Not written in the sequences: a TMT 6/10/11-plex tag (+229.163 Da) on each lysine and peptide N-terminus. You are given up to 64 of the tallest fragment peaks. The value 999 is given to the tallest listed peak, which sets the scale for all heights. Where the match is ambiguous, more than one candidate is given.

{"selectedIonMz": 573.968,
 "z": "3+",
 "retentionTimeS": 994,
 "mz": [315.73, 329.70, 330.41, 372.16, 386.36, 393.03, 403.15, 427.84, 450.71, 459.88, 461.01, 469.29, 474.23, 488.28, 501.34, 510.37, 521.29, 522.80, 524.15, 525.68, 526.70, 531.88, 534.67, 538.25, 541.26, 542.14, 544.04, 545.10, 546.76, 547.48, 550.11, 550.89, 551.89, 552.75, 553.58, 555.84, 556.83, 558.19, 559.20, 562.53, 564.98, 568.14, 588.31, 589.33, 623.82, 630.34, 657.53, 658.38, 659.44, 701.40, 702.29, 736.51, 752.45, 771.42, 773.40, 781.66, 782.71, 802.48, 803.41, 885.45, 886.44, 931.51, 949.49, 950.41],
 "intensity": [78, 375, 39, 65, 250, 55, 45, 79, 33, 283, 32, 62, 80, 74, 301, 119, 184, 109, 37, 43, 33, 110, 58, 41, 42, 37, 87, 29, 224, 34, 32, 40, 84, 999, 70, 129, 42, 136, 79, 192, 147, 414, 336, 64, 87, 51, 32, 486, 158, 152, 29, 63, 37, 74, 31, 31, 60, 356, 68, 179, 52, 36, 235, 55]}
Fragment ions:
* 329.70 = b3(2+)
* 386.36 = b4(2+)
* 403.15 = y3
* 459.88 = b5(2+)
* 474.23 = y4
* 501.34 = b6-H2O(2+)
* 510.37 = b6(2+)
* 521.29 = b2
* 522.80 = y9-H2O(2+)
* 531.88 = y9(2+)
* 568.14 = prec-H2O(3+)
* 588.31 = y5
* 589.33 = y5 isotope
* 623.82 = b8(2+)
* 630.34 = a3
* 658.38 = b3
* 701.40 = y6
* 702.29 = y6 isotope
* 771.42 = b4
* 773.40 = b11(2+)
* 802.48 = y7
* 803.41 = y7 isotope
* 931.51 = y8-H2O
* 949.49 = y8
* 950.41 = y8 isotope
Peptide candidates:
- YQHLM[Oxidation]TINANNR | 99%
Calculated mass: 1718.8725 Da
Cleavages seen: 9 of 11
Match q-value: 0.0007
Neutral mass: 1718.882 Da
Order not shown by the fragments: Y1-Q2

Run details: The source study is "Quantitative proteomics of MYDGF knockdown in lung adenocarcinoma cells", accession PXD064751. The sample was prepared from Homo sapiens. Cleavage enzyme: trypsin. Spectra were recorded on Orbitrap Fusion Lumos using CID fragmentation. Fragment masses are of low resolution, good to about 0.5 m/z.